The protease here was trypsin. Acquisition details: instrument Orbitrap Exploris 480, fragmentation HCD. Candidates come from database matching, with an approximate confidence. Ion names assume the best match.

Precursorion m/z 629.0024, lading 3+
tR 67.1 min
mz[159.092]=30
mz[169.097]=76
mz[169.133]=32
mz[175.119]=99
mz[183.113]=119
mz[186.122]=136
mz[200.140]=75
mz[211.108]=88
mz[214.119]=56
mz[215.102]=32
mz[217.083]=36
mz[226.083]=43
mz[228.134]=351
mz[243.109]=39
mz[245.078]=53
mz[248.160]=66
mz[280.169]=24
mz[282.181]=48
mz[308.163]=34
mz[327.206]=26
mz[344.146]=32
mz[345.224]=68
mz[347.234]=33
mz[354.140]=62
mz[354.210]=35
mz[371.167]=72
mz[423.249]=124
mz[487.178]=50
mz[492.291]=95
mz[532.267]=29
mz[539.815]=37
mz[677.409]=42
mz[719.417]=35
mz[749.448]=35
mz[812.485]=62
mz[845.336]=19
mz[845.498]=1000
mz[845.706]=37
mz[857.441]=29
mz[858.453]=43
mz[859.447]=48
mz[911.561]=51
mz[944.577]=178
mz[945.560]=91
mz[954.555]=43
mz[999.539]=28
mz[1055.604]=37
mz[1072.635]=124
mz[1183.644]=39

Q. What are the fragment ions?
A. 175.119 (y1) | 345.224 (y3) | 492.291 (y4) | 677.409 (y5) | 845.498 (y7) | 423.249 (y7^2) | 944.577 (y8) | 1072.635 (y9) | 228.134 (b2) | 327.206 (b3) | 1055.604 (y9-NH3) | 1183.644 (y10-NH3) | 211.108 (b2-NH3) | 200.140 (a2) | 169.097 (PA internal) | 186.122 (NV-CO internal) | 214.119 (NV internal) | 215.102 (VD internal) | 217.083 (DE-CO internal) | 243.109 (NQ internal) | 245.078 (DE internal) | 344.146 (VDE internal) | 354.210 (PAK(cam) internal) | 371.167 (NQQ internal) | 487.178 (DENQ internal)

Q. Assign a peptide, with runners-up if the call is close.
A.
- INVDENQQVPAK(cam)FGIR | 90%

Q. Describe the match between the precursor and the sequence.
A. theoretical_mz=629.0024; error=0.0 ppm.

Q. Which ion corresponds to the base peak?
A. The identity of the m/z 845.498 peak is y7: the last 7 residues (PAKFGIR), charge 1+.